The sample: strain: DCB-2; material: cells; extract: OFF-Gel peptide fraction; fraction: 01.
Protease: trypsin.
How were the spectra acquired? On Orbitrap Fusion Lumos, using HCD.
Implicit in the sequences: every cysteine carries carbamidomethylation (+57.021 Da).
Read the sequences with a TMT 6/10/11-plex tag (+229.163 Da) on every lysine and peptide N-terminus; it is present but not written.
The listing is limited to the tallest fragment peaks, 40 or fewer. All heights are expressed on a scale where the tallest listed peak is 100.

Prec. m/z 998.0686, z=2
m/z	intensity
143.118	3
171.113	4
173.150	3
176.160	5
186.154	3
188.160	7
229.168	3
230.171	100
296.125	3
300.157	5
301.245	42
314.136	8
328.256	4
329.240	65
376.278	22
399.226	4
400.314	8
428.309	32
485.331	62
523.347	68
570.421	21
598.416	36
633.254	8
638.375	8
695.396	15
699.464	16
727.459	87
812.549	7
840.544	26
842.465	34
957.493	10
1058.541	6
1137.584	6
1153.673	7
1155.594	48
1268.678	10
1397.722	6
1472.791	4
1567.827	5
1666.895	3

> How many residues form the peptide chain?
Its length is 14 residues.

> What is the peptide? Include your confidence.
{"VVGIELPTDFGDFK": "99%"}

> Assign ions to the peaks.
m/z 230.171: whole tag
m/z 727.459: b5
m/z 523.347: y2
m/z 329.240: b1
m/z 485.331: b3
m/z 1155.594: y8
m/z 301.245: a1
m/z 598.416: b4
m/z 842.465: y5
m/z 428.309: b2
m/z 840.544: b6
m/z 376.278: y1
m/z 570.421: a4
m/z 699.464: a5
m/z 695.396: y4
m/z 1268.678: y9
m/z 957.493: y6
m/z 633.254: PTDFGD internal
m/z 638.375: y3
m/z 400.314: a2
m/z 314.136: PTD internal
m/z 1153.673: b9
m/z 812.549: a6
m/z 1397.722: y10
m/z 1137.584: y8-H2O
m/z 1058.541: y7
m/z 300.157: GIE internal
m/z 1567.827: y12
m/z 171.113: GI internal
m/z 399.226: VGIE internal
m/z 1472.791: b12
m/z 296.125: PTD-H2O internal
m/z 1666.895: y13
m/z 143.118: GI-CO internal